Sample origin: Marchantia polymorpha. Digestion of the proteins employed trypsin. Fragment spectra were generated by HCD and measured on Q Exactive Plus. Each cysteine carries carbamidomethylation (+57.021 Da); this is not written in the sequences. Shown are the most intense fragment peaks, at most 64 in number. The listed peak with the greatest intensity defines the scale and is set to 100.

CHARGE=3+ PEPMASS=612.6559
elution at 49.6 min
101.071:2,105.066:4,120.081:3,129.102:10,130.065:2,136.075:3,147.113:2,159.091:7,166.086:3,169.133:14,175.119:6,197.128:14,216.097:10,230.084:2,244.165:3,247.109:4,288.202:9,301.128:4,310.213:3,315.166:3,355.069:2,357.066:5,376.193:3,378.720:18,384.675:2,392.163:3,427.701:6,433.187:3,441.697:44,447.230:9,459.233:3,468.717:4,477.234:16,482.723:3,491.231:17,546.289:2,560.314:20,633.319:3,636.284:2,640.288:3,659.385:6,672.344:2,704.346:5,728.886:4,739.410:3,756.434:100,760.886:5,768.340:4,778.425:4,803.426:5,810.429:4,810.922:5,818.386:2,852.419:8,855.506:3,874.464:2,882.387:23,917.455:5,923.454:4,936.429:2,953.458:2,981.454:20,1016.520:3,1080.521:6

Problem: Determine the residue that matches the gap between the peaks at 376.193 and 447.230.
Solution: Between the peaks lies a gap of 71.037, matching alanine (A), for which the residue mass is 71.037.

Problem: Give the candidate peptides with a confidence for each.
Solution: VM(ox)QGHAGANVVPVIASNR, 99%

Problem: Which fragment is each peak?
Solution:
175.12  y1
376.19  y3
447.23  y4
560.31  y5
659.39  y6
756.43  y7
378.72  y7++
855.51  y8
247.11  b2
640.29  b6
768.34  b8
384.68  b8++
882.39  b9
441.70  b9++
981.45  b10
491.23  b10++
1080.52  b11
739.41  y7-NH3
704.35  b8-CH4SO
818.39  b9-CH4SO
433.19  b9-NH3++
917.46  b10-CH4SO
1016.52  b11-CH4SO
953.46  a10
169.13  int VP-CO
197.13  int VP
310.21  int PVI
101.07  immonium Q
Looks chimeric with: VSHVVEGQQAGLSIEER/3 at m/z 613.32, with y4 546.29, y5 633.32, y7 803.43, y8 874.46